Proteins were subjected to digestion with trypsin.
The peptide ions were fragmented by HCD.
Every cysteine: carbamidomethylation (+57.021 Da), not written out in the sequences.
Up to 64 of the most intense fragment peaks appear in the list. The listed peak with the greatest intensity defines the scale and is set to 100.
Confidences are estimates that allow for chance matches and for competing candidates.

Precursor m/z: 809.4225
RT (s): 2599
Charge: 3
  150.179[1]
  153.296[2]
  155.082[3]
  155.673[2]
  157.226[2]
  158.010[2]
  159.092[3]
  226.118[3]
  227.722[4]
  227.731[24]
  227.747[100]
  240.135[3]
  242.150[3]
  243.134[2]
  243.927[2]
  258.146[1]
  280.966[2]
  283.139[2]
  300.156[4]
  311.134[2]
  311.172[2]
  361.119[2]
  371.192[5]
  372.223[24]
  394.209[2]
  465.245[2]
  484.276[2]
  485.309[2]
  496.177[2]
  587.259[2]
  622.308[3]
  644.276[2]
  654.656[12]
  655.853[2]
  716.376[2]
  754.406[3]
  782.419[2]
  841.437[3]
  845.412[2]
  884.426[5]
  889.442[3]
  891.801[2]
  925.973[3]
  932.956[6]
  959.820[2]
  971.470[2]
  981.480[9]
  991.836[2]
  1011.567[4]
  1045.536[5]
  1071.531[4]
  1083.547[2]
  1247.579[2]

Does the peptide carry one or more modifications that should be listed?
No, none.

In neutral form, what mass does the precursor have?
Subtract 1.00728 from the m/z and multiply the result by 3: 2425.246 Da.

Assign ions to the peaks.
372.223 is y(3) | 485.309 is y(4) | 716.376 is y(6) | 845.412 is y(7) | 1045.536 is y(9) | 242.150 is b(2) | 371.192 is b(3) | 484.276 is b(4) | 841.437 is b(7) | 1083.547 is b(9) | 258.146 is y(2)-NH3

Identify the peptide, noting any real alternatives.
IQEIIEDLEAQVTVECAIPQK
How sure: confident, 99%

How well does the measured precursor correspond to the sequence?
Theory gives m/z 809.4210; the error is then +1.9 ppm.